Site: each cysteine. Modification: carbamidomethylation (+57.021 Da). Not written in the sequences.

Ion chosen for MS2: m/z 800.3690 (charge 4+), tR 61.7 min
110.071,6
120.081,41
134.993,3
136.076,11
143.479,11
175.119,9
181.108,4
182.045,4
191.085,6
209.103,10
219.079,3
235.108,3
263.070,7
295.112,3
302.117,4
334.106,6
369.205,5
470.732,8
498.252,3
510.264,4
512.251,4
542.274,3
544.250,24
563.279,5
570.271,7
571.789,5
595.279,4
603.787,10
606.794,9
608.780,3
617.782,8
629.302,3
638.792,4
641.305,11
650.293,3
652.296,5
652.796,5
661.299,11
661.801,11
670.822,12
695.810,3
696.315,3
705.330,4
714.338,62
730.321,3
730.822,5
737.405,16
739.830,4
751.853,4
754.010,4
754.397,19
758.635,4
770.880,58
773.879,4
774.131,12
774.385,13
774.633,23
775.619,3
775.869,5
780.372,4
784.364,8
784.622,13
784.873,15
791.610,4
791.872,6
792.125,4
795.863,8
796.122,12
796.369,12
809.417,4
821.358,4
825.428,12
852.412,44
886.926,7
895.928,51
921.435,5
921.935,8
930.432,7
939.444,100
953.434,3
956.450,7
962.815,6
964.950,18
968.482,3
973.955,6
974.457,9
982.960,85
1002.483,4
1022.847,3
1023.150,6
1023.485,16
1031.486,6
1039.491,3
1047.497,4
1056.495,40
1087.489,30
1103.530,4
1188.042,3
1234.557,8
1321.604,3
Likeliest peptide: MSTLHALADM[Oxidation]FSSSYLSQSLCDTFASRR
Estimated probability: 99%
Theoretical neutral mass: 3197.4580 Da
Error: -3.5 ppm
Protein's organism: Caenorhabditis elegans
Measured neutral mass: 3197.447 Da
Order taken from the database: T3-H5, L20-D22, T23-R27
Fragment assignments: y1 = 175.119, y6 = 737.405, y6 2+ = 369.205, y9 2+ = 563.279, y10 2+ = 606.794, y11 2+ = 670.822, y12 2+ = 714.338, y13 2+ = 770.880, y14 2+ = 852.412, y15 2+ = 895.928, y16 2+ = 939.444, y17 2+ = 982.960, y18 2+ = 1056.495, y27 3+ = 1023.150, b2 = 219.079, b5 = 570.271, b6 = 641.305, b7 = 754.397, b8 = 825.428, b9 2+ = 470.732, b10 = 1087.489, b10 2+ = 544.250, b11 = 1234.557, b11 2+ = 617.782, b12 2+ = 661.299, y12-H2O 2+ = 705.330, y15-H2O 2+ = 886.926, y16-H2O 2+ = 930.432, y17-H2O 2+ = 973.955, y18-H2O 2+ = 1047.497, b3-H2O = 302.117, b11-H2O 2+ = 608.780, b12-H2O 2+ = 652.296, b13-H2O 2+ = 695.810, a2 = 191.085, a5 = 542.274, parent-H2O 4+ = 795.863, parent-NH3 4+ = 796.122, int. HA-CO = 181.108, int. HA = 209.103, int. FS = 235.108, int. DM[Oxidation] = 263.070, int. M[Oxidation]F = 295.112, int. ADM[Oxidation] = 334.106, imm(H) = 110.071, imm(F) = 120.081, imm(Y) = 136.076, b12-H2O 2+ iso1 = 652.796, b12 2+ iso1 = 661.801, b13-H2O 2+ iso1 = 696.315, parent-NH3 4+ iso1 = 796.369, y17-H2O 2+ iso1 = 974.457, y27 3+ iso1 = 1023.485

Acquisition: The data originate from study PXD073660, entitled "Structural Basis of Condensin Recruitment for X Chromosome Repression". The origin of the sample is Caenorhabditis elegans. Conditions of this sample: treatment: BS3 cross-linking; dose: 0.5 mM BS3; extract: in-gel trypsin digest of cross-linked bands. The protease here was trypsin. Mass spectrometer used: Orbitrap Ascend.